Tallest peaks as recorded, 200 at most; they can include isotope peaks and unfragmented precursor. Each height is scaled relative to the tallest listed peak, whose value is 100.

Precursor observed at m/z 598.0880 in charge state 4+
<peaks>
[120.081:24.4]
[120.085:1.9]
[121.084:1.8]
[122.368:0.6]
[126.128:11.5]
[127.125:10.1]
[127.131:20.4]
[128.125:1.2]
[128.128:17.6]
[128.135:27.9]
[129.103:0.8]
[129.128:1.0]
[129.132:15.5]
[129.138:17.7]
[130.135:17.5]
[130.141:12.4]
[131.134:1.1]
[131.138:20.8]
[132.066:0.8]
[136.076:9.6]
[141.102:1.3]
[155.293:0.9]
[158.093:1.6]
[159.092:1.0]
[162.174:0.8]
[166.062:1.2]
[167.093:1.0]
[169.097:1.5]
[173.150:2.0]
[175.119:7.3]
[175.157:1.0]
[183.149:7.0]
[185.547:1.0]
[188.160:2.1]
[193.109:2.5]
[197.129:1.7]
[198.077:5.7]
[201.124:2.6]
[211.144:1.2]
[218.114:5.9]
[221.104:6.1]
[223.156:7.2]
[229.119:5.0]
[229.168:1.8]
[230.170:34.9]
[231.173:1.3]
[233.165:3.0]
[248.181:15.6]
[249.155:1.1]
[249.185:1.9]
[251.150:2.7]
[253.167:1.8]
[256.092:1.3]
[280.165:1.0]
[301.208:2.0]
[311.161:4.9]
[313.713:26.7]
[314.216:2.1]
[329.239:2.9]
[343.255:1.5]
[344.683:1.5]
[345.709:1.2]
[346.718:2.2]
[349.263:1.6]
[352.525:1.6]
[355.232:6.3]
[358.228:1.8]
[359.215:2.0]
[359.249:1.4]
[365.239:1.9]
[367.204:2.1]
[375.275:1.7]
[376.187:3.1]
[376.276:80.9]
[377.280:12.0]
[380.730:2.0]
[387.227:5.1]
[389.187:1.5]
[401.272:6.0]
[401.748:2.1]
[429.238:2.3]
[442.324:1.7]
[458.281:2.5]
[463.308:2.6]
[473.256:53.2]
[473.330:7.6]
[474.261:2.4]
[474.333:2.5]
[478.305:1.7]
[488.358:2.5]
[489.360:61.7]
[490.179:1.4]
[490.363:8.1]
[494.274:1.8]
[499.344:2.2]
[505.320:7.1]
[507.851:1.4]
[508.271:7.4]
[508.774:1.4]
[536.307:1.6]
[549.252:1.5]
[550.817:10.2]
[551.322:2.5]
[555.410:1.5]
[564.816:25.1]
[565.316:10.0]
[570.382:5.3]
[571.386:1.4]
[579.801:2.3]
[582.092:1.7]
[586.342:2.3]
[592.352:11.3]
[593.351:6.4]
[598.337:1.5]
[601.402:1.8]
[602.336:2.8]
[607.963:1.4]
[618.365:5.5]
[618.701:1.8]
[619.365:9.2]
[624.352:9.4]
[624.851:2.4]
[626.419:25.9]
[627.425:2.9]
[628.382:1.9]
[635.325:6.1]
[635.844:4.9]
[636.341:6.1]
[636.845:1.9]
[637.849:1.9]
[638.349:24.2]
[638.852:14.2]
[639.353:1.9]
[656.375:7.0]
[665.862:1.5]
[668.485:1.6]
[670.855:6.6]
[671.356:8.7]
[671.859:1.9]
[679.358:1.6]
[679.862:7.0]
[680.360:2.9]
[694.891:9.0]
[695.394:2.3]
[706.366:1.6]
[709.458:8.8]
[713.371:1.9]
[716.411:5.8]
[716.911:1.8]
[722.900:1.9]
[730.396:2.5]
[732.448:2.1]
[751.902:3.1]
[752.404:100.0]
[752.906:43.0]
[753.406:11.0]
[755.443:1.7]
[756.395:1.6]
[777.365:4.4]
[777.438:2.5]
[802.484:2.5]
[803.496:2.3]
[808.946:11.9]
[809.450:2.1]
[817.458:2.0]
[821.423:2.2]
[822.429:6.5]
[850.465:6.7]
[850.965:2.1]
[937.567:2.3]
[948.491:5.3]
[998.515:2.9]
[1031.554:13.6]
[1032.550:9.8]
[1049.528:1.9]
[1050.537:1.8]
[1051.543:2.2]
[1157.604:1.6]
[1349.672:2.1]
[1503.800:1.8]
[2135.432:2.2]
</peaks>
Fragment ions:
376.276	y1 +K(+229.16)
489.360	y2 +L
626.419	y3 +H
313.713	y3^2
387.227	y4^2 +M(+15.99)
716.411	y10^2
301.208	b1 +(+229.16)-A
358.228	b2 +G
473.256	b3 +D
586.342	b4 +L
429.238	b6^2 +RD
508.271	b8^2 +TG
564.816	b9^2 +I
638.349	b10^2 +F
694.891	b11^2 +L
1503.800	b12 +D
752.404	b12^2
808.946	b13^2 +L
359.249	y1-NH3
709.458	y4-CH4SO
755.443	y4-H2O
355.232	y4-CH4SO^2
937.567	y6-CH4SO
998.515	b8-NH3
582.092	p-CH4SO^4
201.124	internal DL-CO
223.156	internal HL-CO
229.119	internal DL
251.150	internal HL
376.187	internal FLD
120.081	Imm-F
230.170	whole tag
126.128	reporter ion
127.125	reporter ion
127.131	reporter ion
128.125	reporter ion
128.128	reporter ion
128.135	reporter ion
129.128	reporter ion
129.132	reporter ion
129.138	reporter ion
130.135	reporter ion
130.141	reporter ion
131.134	reporter ion
131.138	reporter ion
121.084	Imm-F 13C
231.173	whole tag 13C
314.216	y3^2 13C
377.280	y1 13C
474.261	b3 13C
490.363	y2 13C
508.774	b8^2 13C
565.316	b9^2 13C
627.425	y3 13C
638.852	b10^2 13C
639.353	b10^2 13C2
695.394	b11^2 13C
716.911	y10^2 13C
752.906	b12^2 13C
753.406	b12^2 13C2
809.450	b13^2 13C
Top candidate: (+229.16)-AGDLRDTGIFLDLM(+15.99)HLK(+229.16) 99%
Modified residues: a TMT 6/10/11-plex tag on the N-terminus, oxidation on M14 and a TMT 6/10/11-plex tag on K17 | Elemental formula: C101[13C]8H179N25[15N]2O30S | Theoretical neutral mass: 2388.3241 Da | Precursor error: -0.5 ppm | Intensity explained: 68% | Backbone bonds with an ion: 15 of 16 | Protein: X-ray repair cross-complementing protein 6 (XRCC6, P12956) | Location: 190-206 | Species: Homo sapiens | Neutral mass: 2388.323 Da

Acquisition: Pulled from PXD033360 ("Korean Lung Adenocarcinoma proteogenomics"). The sample is from Homo sapiens. The sample: material: lung tissue; clinical group: never-smoker lung adenocarcinoma without EGFR or ALK alteration; extract: tryptic peptides, high-pH reversed-phase fraction, global proteome; fraction: 16. The digesting enzyme was trypsin. The spectra come from Q Exactive, and fragmentation was by HCD.